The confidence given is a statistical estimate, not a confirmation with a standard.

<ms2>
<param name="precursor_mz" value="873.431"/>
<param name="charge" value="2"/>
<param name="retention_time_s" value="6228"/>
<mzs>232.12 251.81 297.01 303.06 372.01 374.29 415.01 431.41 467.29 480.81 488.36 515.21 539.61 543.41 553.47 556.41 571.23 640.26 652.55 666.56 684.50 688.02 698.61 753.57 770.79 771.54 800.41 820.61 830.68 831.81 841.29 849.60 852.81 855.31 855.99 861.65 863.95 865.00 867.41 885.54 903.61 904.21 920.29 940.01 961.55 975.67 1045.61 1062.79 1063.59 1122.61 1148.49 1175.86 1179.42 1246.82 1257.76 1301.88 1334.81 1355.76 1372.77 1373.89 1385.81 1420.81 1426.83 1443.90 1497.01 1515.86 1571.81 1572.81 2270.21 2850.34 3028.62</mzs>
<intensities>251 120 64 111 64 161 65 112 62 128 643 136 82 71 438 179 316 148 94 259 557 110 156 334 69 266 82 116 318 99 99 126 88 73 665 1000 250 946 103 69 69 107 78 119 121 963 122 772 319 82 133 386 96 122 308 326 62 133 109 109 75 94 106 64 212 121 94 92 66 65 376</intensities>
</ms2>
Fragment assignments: y2 +GR (232.12), y3 +A (303.06), y4 +A (374.29), y5 +N (488.36), y8 +PLY (861.65), y8++ (431.41), y9 +N (975.67), y10 +S (1062.79), y11 +I (1175.86), y12 +A (1246.82), y13++ +Q (688.02), b5 (571.23), b6 +I (684.50), b7 +S (771.54), b8 +N (885.54), b12 (1372.77), b13 +A (1443.90), b15 +AG (1571.81), y10-NH3 (1045.61), b5-H2O (553.47), b6-H2O (666.56), b7-H2O (753.57), b8-H2O (867.41), b12-NH3 (1355.76), b13-NH3 (1426.83), b14-H2O (1497.01), a5 (543.41), b12 M+1 (1373.89), b15 M+1 (1572.81)
Putative peptide: ELEQAISNPLYNAAGR
Estimated confidence: near certain, 99%
Modifications: none
Share of listed intensity explained: 54%
Organism: Desulfonema limicola
Observed mass: 1744.847 Da
Residues whose order the peaks leave open: E1-E3, P9-Y11

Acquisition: The sample analysed here came from Desulfonema limicola str. Jadebusen. Digested with trypsin. Data acquired on Bruker Daltonics amaZon series. MS2 resolution: low (0.5 m/z tolerance).